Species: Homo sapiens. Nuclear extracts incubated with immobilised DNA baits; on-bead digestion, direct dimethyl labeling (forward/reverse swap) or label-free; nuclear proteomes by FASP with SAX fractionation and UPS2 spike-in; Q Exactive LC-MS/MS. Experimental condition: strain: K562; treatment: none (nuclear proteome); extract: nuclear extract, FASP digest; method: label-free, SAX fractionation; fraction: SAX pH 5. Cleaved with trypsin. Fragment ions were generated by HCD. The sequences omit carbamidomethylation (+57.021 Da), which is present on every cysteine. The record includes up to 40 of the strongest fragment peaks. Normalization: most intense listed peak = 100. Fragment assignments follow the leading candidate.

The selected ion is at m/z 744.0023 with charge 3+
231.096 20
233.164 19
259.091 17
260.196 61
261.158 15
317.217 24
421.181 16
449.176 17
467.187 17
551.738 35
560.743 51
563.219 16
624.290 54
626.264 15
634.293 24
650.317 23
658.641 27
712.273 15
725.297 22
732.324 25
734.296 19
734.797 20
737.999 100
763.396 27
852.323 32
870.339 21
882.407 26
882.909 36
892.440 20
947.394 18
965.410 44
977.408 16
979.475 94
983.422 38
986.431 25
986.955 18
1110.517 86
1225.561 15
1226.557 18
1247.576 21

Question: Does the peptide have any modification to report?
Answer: No, there is none to report.

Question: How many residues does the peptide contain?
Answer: Residue count: 19.

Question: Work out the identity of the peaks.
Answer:
260.20  y2 +LK
650.32  y5 +CTE
763.40  y6 +I
892.44  y7 +E
979.48  y8 +S
1110.52  y9 +M
1247.58  y10 +H
624.29  y10 2+
882.41  y15 2+
634.29  y16 3+ +H
259.09  b2 +EE
467.19  b4 +AH
712.27  b6 +NM
870.34  b8 +GT
983.42  b9 +I
560.74  b10 2+ +H
626.26  b11 2+ +M
734.30  b13 2+ +SE
449.18  b4-H2O
563.22  b5-H2O
852.32  b8-H2O
965.41  b9-H2O
551.74  b10-H2O 2+
725.30  b13-H2O 2+
231.10  a2
738.00  p-H2O 3+
734.80  b13 2+ isotope
882.91  y15 2+ isotope

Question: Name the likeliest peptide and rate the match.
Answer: EEAHNMGTIHMSEICTELK
Probability: 99%